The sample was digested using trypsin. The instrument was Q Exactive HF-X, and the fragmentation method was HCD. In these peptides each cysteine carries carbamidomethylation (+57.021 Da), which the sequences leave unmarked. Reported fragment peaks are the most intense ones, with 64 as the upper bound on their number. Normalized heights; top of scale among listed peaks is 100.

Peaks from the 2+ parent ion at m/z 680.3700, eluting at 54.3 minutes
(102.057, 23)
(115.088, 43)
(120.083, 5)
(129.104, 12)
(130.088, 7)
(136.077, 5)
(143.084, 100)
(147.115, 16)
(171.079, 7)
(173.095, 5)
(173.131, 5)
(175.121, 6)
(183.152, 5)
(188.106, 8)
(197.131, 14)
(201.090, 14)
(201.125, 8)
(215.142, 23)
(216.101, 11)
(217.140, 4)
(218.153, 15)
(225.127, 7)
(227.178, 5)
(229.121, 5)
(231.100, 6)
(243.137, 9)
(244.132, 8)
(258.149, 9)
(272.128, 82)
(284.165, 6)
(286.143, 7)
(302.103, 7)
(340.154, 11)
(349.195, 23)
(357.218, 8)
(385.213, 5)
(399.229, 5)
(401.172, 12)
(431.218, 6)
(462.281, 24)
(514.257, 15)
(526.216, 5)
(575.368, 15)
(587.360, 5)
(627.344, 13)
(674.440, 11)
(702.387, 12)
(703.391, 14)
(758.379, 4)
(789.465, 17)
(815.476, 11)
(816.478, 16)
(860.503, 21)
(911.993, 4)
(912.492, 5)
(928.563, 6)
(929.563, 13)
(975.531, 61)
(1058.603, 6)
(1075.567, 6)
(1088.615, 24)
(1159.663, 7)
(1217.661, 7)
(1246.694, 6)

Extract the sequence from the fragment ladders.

For precursor m/z 680.3700 and charge 2+: neutral mass 1358.725 Da.

In the y series, reading runs from the C-terminus and begins at water plus a proton (19.018):
y1 147.115: +128.097 = K
y2 218.153: +71.038 = A
y3 349.195: +131.042 = M
y4 462.281: +113.086 = L/I
y5 575.368: +113.087 = L/I
y6 674.440: +99.072 = V
y7 789.465: +115.025 = D
y8 860.503: +71.038 = A
y9 975.531: +115.028 = D
y10 1088.615: +113.084 = L/I
y11 1217.661: +129.046 = E
Beyond the last y ion, up to the whole peptide (MH+): 142.07 = maybe A + A

From the N-terminus, the b series, with one proton (1.007) as its origin:
b2 143.084: +142.077 = maybe A + A
b3 272.128: +129.044 = E
b4 385.213: +113.085 = L/I

The steps fix (142.077 Da)ELDADVLLMAK, where a mass stands for residues that they leave open. I and L are not distinguished.

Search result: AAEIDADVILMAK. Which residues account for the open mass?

142.077: AA, 142.074 by calculation
The peptide's calculated mass is 1358.712 Da.

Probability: 0.99
Ions assigned: 102.057 is Imm-E, 115.088 is a2, 129.104 is y1-H2O, 130.088 is y1-NH3, 143.084 is b2, 147.115 is y1, 173.095 is int AE-CO, 201.090 is int AE, 201.125 is y2-NH3, 215.142 is int EI-CO, 218.153 is y2, 225.127 is int EI-H2O, 227.178 is int IL, 229.121 is int ID, 243.137 is int EI, 244.132 is a3, 272.128 is b3, 286.143 is int ADV, 302.103 is int DAD, 349.195 is y3, 357.218 is a4, 385.213 is b4, 399.229 is int ADVI, 401.172 is int DADV, 462.281 is y4, 575.368 is y5, 674.440 is y6, 789.465 is y7, 860.503 is y8, 975.531 is y9, 1088.615 is y10, 1217.661 is y11